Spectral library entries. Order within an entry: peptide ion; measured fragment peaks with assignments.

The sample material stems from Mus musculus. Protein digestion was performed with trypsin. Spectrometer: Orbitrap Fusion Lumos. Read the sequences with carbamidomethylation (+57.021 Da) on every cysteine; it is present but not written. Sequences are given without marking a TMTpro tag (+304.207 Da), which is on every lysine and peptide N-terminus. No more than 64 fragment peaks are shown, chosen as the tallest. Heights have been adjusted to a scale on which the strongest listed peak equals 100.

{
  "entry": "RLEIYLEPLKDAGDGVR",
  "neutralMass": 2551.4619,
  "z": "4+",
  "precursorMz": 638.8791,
  "moz": [102.055,110.072,120.081,136.076,174.019,175.120,177.413,183.150,230.172,247.026,283.381,286.164,296.173,305.217,331.210,352.229,400.221,400.721,408.769,434.257,451.321,476.306,490.298,502.265,503.257,536.769,546.846,561.315,571.322,574.294,597.377,600.805,611.370,611.863,659.891,660.402,666.390,686.419,689.324,741.434,741.756,758.484,783.478,798.132,799.472,799.796,809.458,880.478,912.550,951.592,962.555,979.591,1034.094,1066.604,1107.091,1112.127,1115.611,1120.618,1121.623,1135.597,1176.663,1193.713,1221.728],
  "intensity": [11.8,42.7,19.3,32.6,6.9,46.1,6.4,11.7,14.4,7.5,7.1,24.8,7.9,9.1,100.0,18.8,21.8,29.6,10.5,29.7,17.9,12.4,28.6,15.9,7.6,12.9,20.0,12.2,21.1,70.8,11.5,19.6,45.1,15.8,8.9,14.2,26.5,22.5,19.9,10.7,10.6,8.5,21.6,17.4,40.3,52.4,12.9,9.4,8.4,8.2,13.8,10.7,11.0,18.4,10.9,10.7,19.2,21.2,29.7,10.5,14.0,18.7,30.1],
  "assignment": ["imm E","","","imm Y","","y_1+","","","","","","","","intact tag","y_3+","b_3++","","","b_4++","","","","b_5++","","y_5+","","b_6++","y_8++","","y_6+","","","b_7++","","b_8++","b_11+++","y_10++","b_3-NH3+","y_7+","b_14+++","","","","","","","","","","a_5+","b_5-NH3+","b_5+","","","","","","","y_8+","","","","b_7+"]
}
Confidence: 90%

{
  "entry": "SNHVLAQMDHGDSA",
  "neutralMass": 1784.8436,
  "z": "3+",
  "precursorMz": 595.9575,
  "moz": [101.072,110.072,136.076,175.120,177.089,192.305,193.060,196.145,197.130,200.103,203.546,214.156,225.100,230.172,240.100,242.151,251.102,253.094,254.252,282.339,299.670,305.216,308.182,310.117,322.179,323.226,351.139,353.184,371.714,392.251,418.215,430.679,442.277,451.321,478.298,481.260,486.198,505.283,506.292,550.776,564.408,601.226,615.355,643.349,693.456,696.313,821.513,868.365,1035.586,1036.570,1044.453,1160.284],
  "intensity": [7.3,100.0,4.0,5.9,3.1,2.4,2.7,3.0,3.0,3.3,2.6,3.5,2.7,7.0,3.2,3.2,3.0,3.9,2.8,3.0,4.6,6.1,16.7,3.1,29.9,5.2,3.2,3.9,8.7,4.0,2.6,2.8,5.0,20.4,3.1,3.2,6.7,3.5,56.0,2.9,8.4,3.4,6.0,14.0,5.7,2.9,2.7,3.9,6.1,5.1,4.3,3.1],
  "assignment": ["imm Q","imm H","","","y_2+","","","","","internal-AQ","","","internal-DH-CO","","","","","internal-DH","","","","intact tag","","internal-DHG","b_3++","","","","b_4++","b_1+","","","","","a_2+","","y_5+","","b_2+","","","y_6+","a_3+","b_3+","","","","","","","y_10+",""]
}
Confidence: 99%

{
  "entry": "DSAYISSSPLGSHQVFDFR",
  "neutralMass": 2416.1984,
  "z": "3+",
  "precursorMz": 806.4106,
  "moz": [102.056,110.072,120.081,136.076,158.094,175.120,183.150,190.098,230.172,262.153,266.125,305.216,322.141,322.189,323.187,323.228,388.291,390.305,418.299,419.258,420.245,451.321,490.326,507.269,518.327,519.341,532.380,550.313,578.201,578.314,580.250,580.362,584.289,617.359,620.314,683.356,713.384,719.390,724.392,740.371,741.375,788.451,794.396,811.411,854.465,923.497,925.529,926.521,941.498,948.478,981.469,1010.518,1035.505,1081.652,1092.525,1097.532,1115.561,1205.605,1302.665,1389.696,1455.855,1456.879,1457.905,1563.787],
  "intensity": [6.4,24.7,9.5,48.1,4.7,20.8,12.6,6.4,24.1,8.2,6.4,13.1,5.2,81.6,6.0,16.1,10.1,4.9,20.0,12.0,12.2,17.3,5.8,8.1,7.8,4.5,4.5,4.6,5.8,67.8,5.1,8.2,10.3,5.1,5.4,8.7,13.5,6.5,4.6,5.8,100.0,15.7,7.8,17.4,17.2,9.1,6.8,4.8,9.0,10.1,5.3,5.5,11.0,8.0,22.3,5.6,7.0,7.9,24.8,5.7,12.4,11.1,6.1,5.9],
  "assignment": ["","imm H","imm F","imm Y","y_1-NH3+","y_1+","","","","","internal-HQ","intact tag","internal-SAY","y_2+","","","","","","","b_1+","","","b_2+","","","","a_3+","","b_3+","","","y_4+","","internal-PLGSHQ","y_5+","a_4+","","","","b_4+","","y_6-NH3+","y_6+","b_5+","b_6-H2O+","","","b_6+","y_7+","","b_7-H2O+","y_8+","","y_9+","b_8-H2O+","b_8+","y_10+","y_11+","y_12+","","","",""]
}
Confidence: 99%